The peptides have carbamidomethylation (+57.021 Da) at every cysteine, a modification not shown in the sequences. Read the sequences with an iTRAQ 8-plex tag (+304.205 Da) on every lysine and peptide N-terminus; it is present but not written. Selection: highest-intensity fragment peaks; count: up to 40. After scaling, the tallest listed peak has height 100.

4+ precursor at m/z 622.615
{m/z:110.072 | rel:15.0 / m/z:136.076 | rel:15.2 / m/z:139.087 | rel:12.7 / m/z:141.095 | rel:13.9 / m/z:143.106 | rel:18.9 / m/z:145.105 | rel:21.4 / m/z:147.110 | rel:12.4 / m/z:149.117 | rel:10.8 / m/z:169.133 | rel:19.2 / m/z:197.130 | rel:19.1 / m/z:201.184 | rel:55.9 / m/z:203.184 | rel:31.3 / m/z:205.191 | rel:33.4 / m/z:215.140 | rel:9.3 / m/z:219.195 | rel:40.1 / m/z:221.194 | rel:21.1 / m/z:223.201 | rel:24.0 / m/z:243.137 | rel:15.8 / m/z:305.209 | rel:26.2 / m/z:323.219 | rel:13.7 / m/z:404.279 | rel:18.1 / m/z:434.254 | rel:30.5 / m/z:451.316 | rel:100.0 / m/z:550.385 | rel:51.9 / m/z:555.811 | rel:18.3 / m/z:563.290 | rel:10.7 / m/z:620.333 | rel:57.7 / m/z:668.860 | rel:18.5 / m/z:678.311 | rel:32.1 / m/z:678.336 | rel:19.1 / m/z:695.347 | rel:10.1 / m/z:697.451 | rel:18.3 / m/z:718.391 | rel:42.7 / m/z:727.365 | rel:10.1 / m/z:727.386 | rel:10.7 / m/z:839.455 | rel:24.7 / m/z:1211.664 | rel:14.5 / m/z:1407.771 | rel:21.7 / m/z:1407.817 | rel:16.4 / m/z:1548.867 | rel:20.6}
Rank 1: EEDKEPVIELFVK
Assignment confidence: 99%
Modified residues: only the fixed ones
Molecular formula: C93[13C]21H187N24[15N]3O33
Explained intensity: 46%
Protein: Chloride intracellular channel protein (CLIC4, A0ABI8AD37)
Location: 12-24
Species: Felis catus
Precursor neutral mass: 2486.431 Da
Order not shown by the fragments: none
Peak labels: intact tag at 305.209 | b1 at 434.254 | y1 at 451.316 | y2 at 550.385 | b4^2 at 555.811 | b2 at 563.290 | b5^2 at 620.333 | b6^2 at 668.860 | b3 at 678.311 | y3 at 697.451 | b7^2 at 718.391 | b9^2 at 839.455 | b8 at 1548.867

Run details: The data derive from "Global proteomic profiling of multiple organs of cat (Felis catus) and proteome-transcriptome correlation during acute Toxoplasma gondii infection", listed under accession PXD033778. The sample analysed here came from Felis catus. Sample conditions: time: 7 days post-infection. Digestion enzyme: trypsin. Instrument | TripleTOF 5600.